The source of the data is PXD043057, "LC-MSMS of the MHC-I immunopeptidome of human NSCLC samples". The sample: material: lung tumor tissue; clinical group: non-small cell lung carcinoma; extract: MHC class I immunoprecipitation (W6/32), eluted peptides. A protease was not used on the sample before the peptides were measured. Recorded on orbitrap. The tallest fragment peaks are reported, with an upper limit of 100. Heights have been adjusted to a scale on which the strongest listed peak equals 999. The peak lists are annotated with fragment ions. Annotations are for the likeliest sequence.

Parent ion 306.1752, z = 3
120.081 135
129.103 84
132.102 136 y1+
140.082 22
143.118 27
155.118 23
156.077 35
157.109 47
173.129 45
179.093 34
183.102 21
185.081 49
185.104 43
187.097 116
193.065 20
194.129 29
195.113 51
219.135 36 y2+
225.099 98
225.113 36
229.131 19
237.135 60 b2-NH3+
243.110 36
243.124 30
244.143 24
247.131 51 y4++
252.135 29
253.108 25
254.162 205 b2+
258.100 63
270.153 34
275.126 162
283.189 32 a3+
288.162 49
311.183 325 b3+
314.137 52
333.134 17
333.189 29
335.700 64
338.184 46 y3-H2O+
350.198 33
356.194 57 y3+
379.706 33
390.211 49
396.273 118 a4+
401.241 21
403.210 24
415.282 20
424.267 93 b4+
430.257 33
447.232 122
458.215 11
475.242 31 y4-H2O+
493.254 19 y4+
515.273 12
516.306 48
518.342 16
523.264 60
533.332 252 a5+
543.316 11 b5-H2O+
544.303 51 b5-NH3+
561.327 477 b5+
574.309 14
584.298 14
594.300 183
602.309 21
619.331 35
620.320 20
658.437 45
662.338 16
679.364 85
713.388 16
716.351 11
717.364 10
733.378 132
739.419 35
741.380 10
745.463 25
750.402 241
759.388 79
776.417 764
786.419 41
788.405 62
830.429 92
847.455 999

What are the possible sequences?
1) RPGIHHSL, probability 0.99

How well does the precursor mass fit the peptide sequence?
Calculated m/z 306.1752 implies an error of -0.1 ppm.